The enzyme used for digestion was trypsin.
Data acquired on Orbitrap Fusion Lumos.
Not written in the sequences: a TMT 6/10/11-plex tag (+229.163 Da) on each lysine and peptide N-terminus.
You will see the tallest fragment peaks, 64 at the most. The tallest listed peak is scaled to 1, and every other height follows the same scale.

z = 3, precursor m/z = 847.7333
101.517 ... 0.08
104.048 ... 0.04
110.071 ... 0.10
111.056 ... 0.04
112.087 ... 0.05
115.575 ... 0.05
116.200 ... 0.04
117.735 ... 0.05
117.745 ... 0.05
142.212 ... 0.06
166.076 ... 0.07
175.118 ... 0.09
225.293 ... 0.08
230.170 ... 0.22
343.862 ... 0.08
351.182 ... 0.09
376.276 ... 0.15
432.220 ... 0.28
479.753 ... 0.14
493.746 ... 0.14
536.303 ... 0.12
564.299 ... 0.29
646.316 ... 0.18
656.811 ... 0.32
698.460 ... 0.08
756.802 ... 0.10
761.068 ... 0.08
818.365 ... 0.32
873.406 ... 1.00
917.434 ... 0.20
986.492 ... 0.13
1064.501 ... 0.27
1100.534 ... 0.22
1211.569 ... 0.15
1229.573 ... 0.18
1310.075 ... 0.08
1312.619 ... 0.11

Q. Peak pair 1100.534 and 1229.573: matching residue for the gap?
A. The gap comes to 129.039. The residue that fits is glutamate (E), residue mass 129.043.

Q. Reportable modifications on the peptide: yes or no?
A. No.

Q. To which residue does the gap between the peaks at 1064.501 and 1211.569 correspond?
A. Gap of 147.068 observed, consistent with residue mass 147.068 for phenylalanine (F).

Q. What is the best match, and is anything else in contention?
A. NGYHGDLNETFFVGDVDEGAR 0.99

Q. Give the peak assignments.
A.
* 110.071 = imm H
* 112.087 = imm R-NH3
* 175.118 = y1
* 230.170 = whole tag
* 351.182 = b4^2
* 432.220 = y4
* 493.746 = b7^2
* 536.303 = a3
* 564.299 = b3
* 646.316 = y6
* 656.811 = y12^2
* 818.365 = y8
* 873.406 = b6
* 917.434 = y9
* 986.492 = b7
* 1064.501 = y10
* 1100.534 = b8
* 1211.569 = y11
* 1229.573 = b9
* 1312.619 = y12